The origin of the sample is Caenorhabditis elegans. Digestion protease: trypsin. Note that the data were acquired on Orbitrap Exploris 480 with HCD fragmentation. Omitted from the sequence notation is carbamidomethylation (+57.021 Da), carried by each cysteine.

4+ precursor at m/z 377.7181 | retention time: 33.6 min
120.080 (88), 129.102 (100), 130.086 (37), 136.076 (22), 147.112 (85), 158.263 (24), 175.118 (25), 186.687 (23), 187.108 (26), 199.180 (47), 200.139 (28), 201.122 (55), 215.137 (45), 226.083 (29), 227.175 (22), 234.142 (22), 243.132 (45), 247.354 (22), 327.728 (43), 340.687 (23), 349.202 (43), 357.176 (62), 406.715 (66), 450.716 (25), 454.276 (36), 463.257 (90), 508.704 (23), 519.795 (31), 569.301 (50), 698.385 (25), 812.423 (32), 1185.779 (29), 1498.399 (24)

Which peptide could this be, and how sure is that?
LENLLLDKDGHIK, almost certain

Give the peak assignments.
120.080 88 ?
129.102 100 y1-H2O
130.086 37 y1-NH3
136.076 22 ?
147.112 85 y1
158.263 24 ?
175.118 25 ?
186.687 23 ?
187.108 26 ?
199.180 47 int LL-CO
200.139 28 ?
201.122 55 ?
215.137 45 a2
226.083 29 ?
227.175 22 int LL
234.142 22 ?
243.132 45 b2
247.354 22 ?
327.728 43 ?
340.687 23 y6-NH3++
349.202 43 y6++
357.176 62 b3
406.715 66 y7++
450.716 25 ?
454.276 36 y4
463.257 90 y8++
508.704 23 ?
519.795 31 y9++
569.301 50 y5
698.385 25 ?
812.423 32 y7
1185.779 29 ?
1498.399 24 ?